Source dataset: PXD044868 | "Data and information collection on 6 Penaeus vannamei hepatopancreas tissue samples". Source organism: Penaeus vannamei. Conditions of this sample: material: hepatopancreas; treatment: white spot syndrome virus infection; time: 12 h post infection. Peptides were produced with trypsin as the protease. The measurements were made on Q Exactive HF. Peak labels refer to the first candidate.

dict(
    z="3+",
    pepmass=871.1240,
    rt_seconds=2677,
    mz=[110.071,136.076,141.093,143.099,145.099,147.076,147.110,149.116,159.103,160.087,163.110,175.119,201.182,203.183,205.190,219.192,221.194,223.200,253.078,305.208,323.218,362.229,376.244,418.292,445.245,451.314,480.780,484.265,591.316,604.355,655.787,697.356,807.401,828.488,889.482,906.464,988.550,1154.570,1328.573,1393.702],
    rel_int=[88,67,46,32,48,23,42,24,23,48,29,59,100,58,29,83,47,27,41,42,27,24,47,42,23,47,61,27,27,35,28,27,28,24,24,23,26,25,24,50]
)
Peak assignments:
y1 175.12
y5(2+) 484.27
y7(2+) 591.32
y9 1393.70
y9(2+) 697.36
b6 889.48
b6(2+) 445.25
b7 988.55
imm H 110.07
Suggested sequence: (itraq8)-GFGH(ox)IGVMVPDVDK(itraq8)AC(cam)ER, 35%
Observed mass: 2610.350 Da